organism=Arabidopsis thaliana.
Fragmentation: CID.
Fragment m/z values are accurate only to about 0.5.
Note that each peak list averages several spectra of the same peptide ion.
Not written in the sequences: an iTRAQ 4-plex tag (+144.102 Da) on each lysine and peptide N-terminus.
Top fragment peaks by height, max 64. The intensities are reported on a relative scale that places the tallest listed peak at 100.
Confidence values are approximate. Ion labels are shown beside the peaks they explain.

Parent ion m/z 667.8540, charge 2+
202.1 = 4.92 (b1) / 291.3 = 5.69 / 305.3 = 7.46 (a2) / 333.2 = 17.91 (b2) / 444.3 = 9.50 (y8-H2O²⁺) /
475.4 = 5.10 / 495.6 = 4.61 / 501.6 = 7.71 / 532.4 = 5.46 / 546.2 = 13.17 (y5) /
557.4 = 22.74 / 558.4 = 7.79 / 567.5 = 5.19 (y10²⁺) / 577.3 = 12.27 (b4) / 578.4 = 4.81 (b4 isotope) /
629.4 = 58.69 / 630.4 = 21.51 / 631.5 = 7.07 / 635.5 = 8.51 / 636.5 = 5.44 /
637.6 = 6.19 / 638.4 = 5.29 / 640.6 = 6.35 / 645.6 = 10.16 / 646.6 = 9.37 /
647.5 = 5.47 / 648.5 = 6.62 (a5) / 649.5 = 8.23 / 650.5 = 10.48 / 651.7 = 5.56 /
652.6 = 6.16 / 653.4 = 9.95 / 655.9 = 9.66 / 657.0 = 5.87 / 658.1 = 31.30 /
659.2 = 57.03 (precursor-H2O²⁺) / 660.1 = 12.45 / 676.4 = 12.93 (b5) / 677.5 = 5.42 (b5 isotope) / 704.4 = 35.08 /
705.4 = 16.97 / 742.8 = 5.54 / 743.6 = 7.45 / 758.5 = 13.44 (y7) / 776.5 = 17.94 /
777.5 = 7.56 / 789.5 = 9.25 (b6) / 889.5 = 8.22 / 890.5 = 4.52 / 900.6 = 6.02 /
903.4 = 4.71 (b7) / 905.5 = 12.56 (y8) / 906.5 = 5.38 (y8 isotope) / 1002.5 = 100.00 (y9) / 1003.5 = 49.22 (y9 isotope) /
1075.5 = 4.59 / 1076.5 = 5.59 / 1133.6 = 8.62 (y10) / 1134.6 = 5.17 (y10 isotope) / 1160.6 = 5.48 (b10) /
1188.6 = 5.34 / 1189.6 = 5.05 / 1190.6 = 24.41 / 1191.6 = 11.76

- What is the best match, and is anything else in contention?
  GMPFVLNAGER [very high, 99%]

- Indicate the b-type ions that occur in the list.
  b1, b2, b4, b5, b6, b7 and b10.